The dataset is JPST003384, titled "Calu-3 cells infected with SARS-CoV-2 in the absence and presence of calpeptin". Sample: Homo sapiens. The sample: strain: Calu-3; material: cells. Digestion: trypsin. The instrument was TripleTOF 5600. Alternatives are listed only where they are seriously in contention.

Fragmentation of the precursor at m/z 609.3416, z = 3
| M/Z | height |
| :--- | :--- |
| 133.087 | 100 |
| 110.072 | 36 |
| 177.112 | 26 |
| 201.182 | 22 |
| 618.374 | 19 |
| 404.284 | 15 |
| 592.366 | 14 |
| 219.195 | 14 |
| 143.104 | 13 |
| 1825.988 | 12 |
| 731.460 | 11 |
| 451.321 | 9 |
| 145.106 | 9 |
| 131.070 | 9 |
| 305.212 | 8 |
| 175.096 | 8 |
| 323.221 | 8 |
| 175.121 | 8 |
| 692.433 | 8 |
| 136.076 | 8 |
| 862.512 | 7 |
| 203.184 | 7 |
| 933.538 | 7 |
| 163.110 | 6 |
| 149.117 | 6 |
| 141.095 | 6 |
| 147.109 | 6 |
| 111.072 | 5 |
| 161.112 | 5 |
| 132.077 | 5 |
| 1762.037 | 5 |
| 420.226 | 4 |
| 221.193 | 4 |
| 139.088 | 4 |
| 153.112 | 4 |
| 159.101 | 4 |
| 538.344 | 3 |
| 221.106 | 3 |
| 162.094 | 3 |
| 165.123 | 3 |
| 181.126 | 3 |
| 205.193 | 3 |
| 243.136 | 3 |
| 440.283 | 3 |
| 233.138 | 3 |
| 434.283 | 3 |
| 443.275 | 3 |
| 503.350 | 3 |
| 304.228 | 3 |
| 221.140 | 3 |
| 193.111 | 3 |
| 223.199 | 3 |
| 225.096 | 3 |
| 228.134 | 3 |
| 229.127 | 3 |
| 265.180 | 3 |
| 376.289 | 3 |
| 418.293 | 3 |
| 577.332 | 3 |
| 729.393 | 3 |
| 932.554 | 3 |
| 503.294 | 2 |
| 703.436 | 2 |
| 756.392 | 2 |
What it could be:
1. (+304.21)-VVDLMAHM(+15.99)ASK(+304.21)	confident
Modified residues: an iTRAQ 8-plex tag on the N-terminus, oxidation on M8 and an iTRAQ 8-plex tag on K11
Chemical formula: C65[13C]14H136N20[15N]2O22S2
Share of listed intensity explained: 26%
Cleavages seen: 8 of 10
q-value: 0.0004
Organism: Homo sapiens
Order not shown by the fragments: H7-A9
Marked peaks: 110.072: imm(H), 305.212: tag ion, 376.289: a_1, 404.284: b_1, 451.321: y_1, 503.350: b_2, 538.344: y_2, 592.366: y_3-NH3, 618.374: b_3, 731.460: b_4, 862.512: b_5, 933.538: b_6